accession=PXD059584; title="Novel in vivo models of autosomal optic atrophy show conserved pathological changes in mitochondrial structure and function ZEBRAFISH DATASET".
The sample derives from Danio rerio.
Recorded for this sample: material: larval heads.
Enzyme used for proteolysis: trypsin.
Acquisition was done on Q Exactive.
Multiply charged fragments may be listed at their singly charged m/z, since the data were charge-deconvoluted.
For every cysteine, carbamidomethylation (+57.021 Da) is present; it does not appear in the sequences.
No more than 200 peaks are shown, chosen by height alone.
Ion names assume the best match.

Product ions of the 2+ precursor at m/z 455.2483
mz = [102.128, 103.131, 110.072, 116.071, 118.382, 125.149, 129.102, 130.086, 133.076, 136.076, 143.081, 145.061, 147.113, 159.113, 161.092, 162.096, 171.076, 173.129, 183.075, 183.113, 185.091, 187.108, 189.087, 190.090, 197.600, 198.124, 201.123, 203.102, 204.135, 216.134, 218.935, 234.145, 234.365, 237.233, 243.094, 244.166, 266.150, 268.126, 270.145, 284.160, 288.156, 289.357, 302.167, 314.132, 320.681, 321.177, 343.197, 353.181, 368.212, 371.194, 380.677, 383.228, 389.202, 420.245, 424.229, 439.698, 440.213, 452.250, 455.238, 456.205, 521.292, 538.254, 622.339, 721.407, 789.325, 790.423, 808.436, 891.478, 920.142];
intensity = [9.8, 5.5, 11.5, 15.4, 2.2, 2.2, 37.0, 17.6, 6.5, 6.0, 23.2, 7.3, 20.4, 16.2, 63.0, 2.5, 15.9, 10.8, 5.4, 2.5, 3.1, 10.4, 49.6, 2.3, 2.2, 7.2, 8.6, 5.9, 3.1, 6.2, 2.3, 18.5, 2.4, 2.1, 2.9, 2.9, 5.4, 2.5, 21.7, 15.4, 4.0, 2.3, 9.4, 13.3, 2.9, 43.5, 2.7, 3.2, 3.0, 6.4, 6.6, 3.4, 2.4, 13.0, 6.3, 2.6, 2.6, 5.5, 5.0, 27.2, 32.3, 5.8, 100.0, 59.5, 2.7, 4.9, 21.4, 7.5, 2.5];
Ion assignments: 622.339 is y6 | 161.092 is a2 | 721.407 is y7 | 189.087 is b2 | 321.177 is y3 | 129.102 is y1-18 | 521.292 is y5 | 270.145 is b3-18 | 808.436 is y8 | 147.113 is y1 | 234.145 is y2 | 130.086 is y1-17 | 159.113 is internal SV-28 | 171.076 is b2-18 | 420.245 is y4 | 173.129 is internal VT-28 | 187.108 is internal SV | 201.123 is internal VT | 371.194 is b4-18 | 216.134 is y2-18 | 203.102 is internal TT | 790.423 is y8-18 | 288.156 is b3 | 185.091 is internal TT-18 | 183.113 is internal VT-18 | 162.096 is a2 M+1 | 389.202 is b4 | 190.090 is b2 M+1
First choice: TSVTTVSSK [very high, 99%]
Calculated monoisotopic mass: 908.4815 Da; Matched intensity: 70%; Backbone bonds with an ion: 8 of 8; Protein: Keratin 4 (krt4, F1QK60); Organism: Danio rerio; Order not shown by the fragments: none